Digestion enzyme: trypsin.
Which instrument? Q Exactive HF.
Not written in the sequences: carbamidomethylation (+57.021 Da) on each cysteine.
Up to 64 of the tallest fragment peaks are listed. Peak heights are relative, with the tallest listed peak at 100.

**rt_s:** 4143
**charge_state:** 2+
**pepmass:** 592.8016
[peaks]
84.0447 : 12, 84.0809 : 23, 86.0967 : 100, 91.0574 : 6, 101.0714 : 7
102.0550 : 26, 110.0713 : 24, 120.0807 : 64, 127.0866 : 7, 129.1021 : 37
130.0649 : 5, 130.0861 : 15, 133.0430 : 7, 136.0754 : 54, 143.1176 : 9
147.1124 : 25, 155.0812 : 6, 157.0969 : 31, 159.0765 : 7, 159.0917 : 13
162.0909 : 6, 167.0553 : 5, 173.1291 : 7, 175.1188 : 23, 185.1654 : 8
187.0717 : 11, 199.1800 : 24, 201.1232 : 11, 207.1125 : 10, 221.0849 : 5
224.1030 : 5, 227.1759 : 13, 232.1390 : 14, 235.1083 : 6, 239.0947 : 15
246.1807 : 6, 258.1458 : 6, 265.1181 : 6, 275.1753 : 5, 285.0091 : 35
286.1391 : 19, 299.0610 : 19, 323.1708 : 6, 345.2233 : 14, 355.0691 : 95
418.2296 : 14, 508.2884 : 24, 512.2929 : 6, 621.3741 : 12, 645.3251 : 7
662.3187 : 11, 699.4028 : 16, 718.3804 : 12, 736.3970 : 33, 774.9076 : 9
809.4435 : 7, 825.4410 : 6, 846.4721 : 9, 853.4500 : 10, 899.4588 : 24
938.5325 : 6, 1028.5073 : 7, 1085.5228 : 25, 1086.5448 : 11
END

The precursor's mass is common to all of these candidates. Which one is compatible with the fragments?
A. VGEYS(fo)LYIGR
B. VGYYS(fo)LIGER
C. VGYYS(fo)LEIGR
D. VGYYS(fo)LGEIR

It's A: VGEYS(fo)LYIGR.

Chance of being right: 90%
Assignments:
| m/z | ion |
|---|---|
| 84.0447 | imm E-H2O |
| 86.0967 | imm L/I |
| 102.0550 | imm E |
| 129.1021 | a2 |
| 136.0754 | imm Y |
| 157.0969 | b2 |
| 175.1188 | y1 |
| 232.1390 | y2 |
| 258.1458 | a3 |
| 286.1391 | b3 |
| 345.2233 | y3 |
| 508.2884 | y4 |
| 621.3741 | y5 |
| 718.3804 | y6-H2O |
| 736.3970 | y6 |
| 899.4588 | y7 |
| 1028.5073 | y8 |
| 1085.5228 | y9 |